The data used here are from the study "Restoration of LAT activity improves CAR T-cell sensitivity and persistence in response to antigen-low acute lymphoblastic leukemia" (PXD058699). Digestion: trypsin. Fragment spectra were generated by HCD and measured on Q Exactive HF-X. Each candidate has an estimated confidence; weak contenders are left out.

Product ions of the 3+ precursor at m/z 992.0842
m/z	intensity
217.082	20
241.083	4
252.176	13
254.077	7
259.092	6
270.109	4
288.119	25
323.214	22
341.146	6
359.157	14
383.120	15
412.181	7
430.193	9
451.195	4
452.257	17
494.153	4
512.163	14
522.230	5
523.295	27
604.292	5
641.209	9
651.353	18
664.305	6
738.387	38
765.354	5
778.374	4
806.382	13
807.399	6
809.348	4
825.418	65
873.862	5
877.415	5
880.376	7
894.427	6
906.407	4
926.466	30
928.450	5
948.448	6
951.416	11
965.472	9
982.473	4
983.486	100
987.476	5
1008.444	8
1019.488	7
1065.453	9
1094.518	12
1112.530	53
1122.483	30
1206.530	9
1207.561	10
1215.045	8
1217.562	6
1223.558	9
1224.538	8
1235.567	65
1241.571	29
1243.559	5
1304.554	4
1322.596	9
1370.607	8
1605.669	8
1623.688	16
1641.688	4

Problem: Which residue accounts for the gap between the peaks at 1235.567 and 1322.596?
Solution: Peak-to-peak difference 87.029; matches serine (S), residue mass 87.032.

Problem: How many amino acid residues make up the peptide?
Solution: 30 residues long.

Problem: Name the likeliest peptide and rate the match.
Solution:
1. SEAAAPHTDAGGGLSS(+79.97)DEEEGTSSQAEAAR(+6.02)	probable, 95%

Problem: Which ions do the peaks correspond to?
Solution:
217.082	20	b2
241.083	4	EE-H2O internal
252.176	13	y2
254.077	7	?
259.092	6	EE internal
270.109	4	b3-H2O
288.119	25	b3
323.214	22	y3
341.146	6	b4-H2O
359.157	14	b4
383.120	15	?
412.181	7	b5-H2O
430.193	9	b5
451.195	4	PHTD internal
452.257	17	y4
494.153	4	?
512.163	14	?
522.230	5	PHTDA internal
523.295	27	y5
604.292	5	?
641.209	9	?
651.353	18	y6
664.305	6	b7
738.387	38	y7
765.354	5	b8
778.374	4	?
806.382	13	?
807.399	6	y8-H2O
809.348	4	?
825.418	65	y8
873.862	5	?
877.415	5	?
880.376	7	b9
894.427	6	?
906.407	4	y18-H3PO4^2+
926.466	30	y9
928.450	5	?
948.448	6	?
951.416	11	b10
965.472	9	y10-H2O
982.473	4	?
983.486	100	y10
987.476	5	?
1008.444	8	b11
1019.488	7	?
1065.453	9	b12
1094.518	12	y11-H2O
1112.530	53	y11
1122.483	30	b13
1206.530	9	?
1207.561	10	?
1215.045	8	?
1217.562	6	b14-H2O
1223.558	9	y12-H2O
1224.538	8	y12-NH3
1235.567	65	b14
1241.571	29	y12
1243.559	5	?
1304.554	4	?
1322.596	9	b15
1370.607	8	y13
1605.669	8	?
1623.688	16	?
1641.688	4	y16-H3PO4